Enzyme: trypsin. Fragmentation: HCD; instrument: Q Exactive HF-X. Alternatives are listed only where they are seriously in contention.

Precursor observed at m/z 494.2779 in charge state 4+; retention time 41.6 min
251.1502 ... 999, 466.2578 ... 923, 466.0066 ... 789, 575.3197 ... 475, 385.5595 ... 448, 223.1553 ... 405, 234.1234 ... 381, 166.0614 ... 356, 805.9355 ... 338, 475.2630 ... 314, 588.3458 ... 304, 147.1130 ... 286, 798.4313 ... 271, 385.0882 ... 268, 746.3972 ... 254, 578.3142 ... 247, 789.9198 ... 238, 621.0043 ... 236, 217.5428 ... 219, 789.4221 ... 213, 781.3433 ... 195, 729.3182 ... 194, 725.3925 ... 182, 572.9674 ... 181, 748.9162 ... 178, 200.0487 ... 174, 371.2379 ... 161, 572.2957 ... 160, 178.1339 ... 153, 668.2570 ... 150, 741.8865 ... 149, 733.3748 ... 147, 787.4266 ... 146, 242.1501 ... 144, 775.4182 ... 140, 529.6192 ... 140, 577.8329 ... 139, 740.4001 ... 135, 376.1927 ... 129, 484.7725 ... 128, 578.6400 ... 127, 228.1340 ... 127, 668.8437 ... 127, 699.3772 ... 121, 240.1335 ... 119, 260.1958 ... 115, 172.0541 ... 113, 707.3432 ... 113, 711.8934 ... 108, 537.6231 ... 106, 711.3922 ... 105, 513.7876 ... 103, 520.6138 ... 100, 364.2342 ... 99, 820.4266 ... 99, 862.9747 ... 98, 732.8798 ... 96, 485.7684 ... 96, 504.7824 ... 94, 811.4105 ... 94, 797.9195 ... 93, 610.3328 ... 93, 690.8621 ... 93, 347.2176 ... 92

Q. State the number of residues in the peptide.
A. Length: 16 residues.

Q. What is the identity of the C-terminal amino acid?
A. Lysine (K).

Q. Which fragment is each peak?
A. 147.1130 = y1 +K, 347.2176 = y8^3+, 577.8329 = y9^2+ +D, 385.5595 = y9^3+, 699.3772 = y11^2+ +QD, 748.9162 = y12^2+ +V, 805.9355 = y13^2+ +N, 537.6231 = y13^3+, 575.3197 = y14^3+ +L, 621.0043 = y15^3+ +H, 466.0066 = y15^4+, 251.1502 = b2 +LH, 364.2342 = b3 +L, 820.4266 = b7, 529.6192 = b13^3+, 690.8621 = y11-NH3^2+, 740.4001 = y12-NH3^2+, 223.1553 = a2, 466.2578 = y15^4+ isotope

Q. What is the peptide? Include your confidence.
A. LHLNVQDDRLREPLQK 98%
Probable co-eluting peptide: THQEGDILLVNSR (3+, m/z 494.59): 376.1927 = y3, 475.2630 = y4, 588.3458 = y5, 781.3433 = b7